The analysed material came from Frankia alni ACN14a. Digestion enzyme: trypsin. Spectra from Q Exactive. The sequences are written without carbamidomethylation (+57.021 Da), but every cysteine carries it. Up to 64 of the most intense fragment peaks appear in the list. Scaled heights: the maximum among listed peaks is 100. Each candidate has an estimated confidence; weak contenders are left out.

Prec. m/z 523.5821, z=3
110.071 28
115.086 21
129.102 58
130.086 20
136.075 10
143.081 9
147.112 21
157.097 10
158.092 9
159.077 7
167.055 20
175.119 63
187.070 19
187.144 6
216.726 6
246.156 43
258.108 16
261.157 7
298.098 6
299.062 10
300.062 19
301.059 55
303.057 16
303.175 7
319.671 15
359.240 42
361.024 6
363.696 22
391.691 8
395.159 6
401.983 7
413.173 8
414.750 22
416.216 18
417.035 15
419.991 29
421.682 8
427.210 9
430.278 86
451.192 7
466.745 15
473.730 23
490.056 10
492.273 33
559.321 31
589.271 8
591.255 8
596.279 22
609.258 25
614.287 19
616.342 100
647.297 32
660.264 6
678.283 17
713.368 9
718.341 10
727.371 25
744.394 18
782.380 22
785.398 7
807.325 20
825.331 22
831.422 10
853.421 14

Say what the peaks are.
110.071	immonium H
157.097	a2
158.092	y1-NH3
159.077	internal AS
175.119	y1
187.070	internal GE
246.156	y2
258.108	internal EQ
359.240	y3
363.696	y7-H2O++
413.173	b8++
430.278	y4
451.192	b4
559.321	y5
591.255	b6-H2O
609.258	b6
616.342	y6
678.283	b7-H2O
727.371	y7-NH3
744.394	y7
807.325	b8-H2O
825.331	b8

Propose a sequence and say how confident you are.
SPEHASSEQGEALAR
Confidence: firm, 99%

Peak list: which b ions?
b4, b6 and b8.